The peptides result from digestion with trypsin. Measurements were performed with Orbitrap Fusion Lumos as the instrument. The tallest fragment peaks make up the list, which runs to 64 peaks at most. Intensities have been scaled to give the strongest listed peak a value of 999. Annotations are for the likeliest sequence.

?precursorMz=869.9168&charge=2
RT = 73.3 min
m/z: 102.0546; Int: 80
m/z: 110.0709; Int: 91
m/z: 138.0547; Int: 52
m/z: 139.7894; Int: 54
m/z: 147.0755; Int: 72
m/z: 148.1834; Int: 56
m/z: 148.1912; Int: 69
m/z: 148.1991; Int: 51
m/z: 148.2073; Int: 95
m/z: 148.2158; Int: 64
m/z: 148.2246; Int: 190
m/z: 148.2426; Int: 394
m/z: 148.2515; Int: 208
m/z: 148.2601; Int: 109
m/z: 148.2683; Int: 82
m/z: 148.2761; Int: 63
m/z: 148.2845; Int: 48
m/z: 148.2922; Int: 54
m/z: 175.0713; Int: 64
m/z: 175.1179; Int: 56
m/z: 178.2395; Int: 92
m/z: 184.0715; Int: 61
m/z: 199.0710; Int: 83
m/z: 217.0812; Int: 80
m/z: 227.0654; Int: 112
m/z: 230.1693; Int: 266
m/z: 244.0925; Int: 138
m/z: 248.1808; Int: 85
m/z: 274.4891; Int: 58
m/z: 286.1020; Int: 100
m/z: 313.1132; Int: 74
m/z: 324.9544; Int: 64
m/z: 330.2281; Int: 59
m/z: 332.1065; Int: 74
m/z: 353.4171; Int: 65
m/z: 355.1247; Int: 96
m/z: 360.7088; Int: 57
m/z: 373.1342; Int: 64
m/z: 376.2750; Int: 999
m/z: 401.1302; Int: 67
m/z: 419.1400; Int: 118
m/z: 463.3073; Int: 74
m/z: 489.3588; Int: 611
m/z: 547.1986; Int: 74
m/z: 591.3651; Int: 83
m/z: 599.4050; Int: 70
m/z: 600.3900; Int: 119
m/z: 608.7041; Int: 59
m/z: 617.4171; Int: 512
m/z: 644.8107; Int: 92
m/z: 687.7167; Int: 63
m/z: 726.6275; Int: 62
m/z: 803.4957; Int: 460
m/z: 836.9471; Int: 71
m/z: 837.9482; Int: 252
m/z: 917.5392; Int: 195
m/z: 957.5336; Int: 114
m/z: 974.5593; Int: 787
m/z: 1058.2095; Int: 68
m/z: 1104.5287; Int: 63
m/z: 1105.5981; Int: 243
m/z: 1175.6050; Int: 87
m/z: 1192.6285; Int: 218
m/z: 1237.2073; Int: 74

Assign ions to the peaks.
y(1) +K(+229.16) = 376.2750, y(2) +I = 489.3588, y(3) +Q = 617.4171, y(4) +W = 803.4957, y(5) +N = 917.5392, y(6) +G = 974.5593, y(7) +M = 1105.5981, y(8) +S = 1192.6285, b(2) +SS = 175.0713, b(4) +ED = 419.1400, b(5) +Q = 547.1986, y(3)-H2O = 599.4050, y(3)-NH3 = 600.3900, y(6)-NH3 = 957.5336, y(8)-NH3 = 1175.6050, b(3)-H2O = 286.1020, b(4)-H2O = 401.1302, a(2) = 147.0755, internal SE-H2O = 199.0710, internal SE = 217.0812, internal DQ = 244.0925, internal SED = 332.1065, internal EDQ-H2O = 355.1247, internal EDQ = 373.1342, Imm-E = 102.0546, whole tag = 230.1693

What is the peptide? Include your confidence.
SSEDQSMGNWQIK(+229.16)
Reliability: 99%

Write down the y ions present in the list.
y1, y2, y3, y4, y5, y6, y7 and y8.

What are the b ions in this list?
b2, b4 and b5.

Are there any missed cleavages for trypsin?
None present.

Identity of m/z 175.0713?
The ion b(2) gives the peak at m/z 175.0713; it corresponds to the first 2 residues (SS), charge 1+.